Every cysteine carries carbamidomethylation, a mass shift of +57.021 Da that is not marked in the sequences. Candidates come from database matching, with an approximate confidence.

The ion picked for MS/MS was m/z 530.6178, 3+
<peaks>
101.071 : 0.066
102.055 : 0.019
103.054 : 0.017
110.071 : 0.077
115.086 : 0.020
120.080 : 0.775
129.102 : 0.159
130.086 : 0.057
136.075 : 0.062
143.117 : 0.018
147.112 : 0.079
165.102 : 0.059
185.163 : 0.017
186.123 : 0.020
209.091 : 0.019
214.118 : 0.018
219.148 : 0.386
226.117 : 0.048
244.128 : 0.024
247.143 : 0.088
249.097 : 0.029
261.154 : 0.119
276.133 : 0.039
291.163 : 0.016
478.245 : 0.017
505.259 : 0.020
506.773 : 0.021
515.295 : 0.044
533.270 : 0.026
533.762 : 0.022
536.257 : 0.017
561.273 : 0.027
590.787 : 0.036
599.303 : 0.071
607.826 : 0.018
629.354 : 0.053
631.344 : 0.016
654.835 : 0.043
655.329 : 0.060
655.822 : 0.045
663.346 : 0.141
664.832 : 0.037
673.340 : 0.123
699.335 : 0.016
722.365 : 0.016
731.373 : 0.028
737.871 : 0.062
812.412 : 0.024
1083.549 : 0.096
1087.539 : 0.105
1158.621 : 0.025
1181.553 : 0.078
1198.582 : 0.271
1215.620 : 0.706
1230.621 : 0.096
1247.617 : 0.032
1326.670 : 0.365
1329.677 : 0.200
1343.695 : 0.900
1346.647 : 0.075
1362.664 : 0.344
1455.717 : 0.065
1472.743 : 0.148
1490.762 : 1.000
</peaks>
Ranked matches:
1. VFQGERELVRDNK [99%]
Formula: C68H112N22O22
Monoisotopic mass: 1588.8322 Da
Mass error: -0.4 ppm
Share of listed intensity explained: 71%
Bond coverage: 9 of 12
Protein: Hsp70 family ATPase (DASC09_040250, A0AAV5QP65)
Protein positions: 460-472
Interpreted peaks: immonium Q at 101.07, immonium E at 102.06, immonium F at 120.08, y(1)-H2O at 129.10, y(1)-NH3 at 130.09, y(1) at 147.11, a(2) at 219.15, y(2)-NH3 at 244.13, b(2) at 247.14, y(2) at 261.15, int FQ at 276.13, y(8)-NH3^2+ at 506.77, y(8)^2+ at 515.30, a(5) at 533.27, b(5) at 561.27, b(10)^2+ at 607.83, y(5) at 631.34, y(11)-H2O^2+ at 663.35, b(12)^2+ at 722.37, y(9) at 1158.62, y(10) at 1215.62, y(11)-NH3 at 1326.67, b(11) at 1329.68, y(11) at 1343.70, y(12)-H2O at 1472.74, y(12) at 1490.76

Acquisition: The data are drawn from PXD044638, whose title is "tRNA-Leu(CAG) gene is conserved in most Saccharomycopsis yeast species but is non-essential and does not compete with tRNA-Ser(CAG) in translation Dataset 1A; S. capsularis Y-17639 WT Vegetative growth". Taxon: Saccharomycopsis capsularis. Cells scraped from plates, lysed and digested with LysC/trypsin using Preomics iST kit, with or without iST column fractionation; C18 nanoLC (60 or 180 min gradient) on Q Exactive, data-dependent top-12 HCD. Experimental condition: strain: NRRL Y-17639; genotype: wild type; material: cells; medium: YPD agar; time: vegetative growth, 3 days. Proteolysis was carried out with trypsin. Instrument | Q Exactive. The software merged each recognised isotope cluster into one peak at charge 1.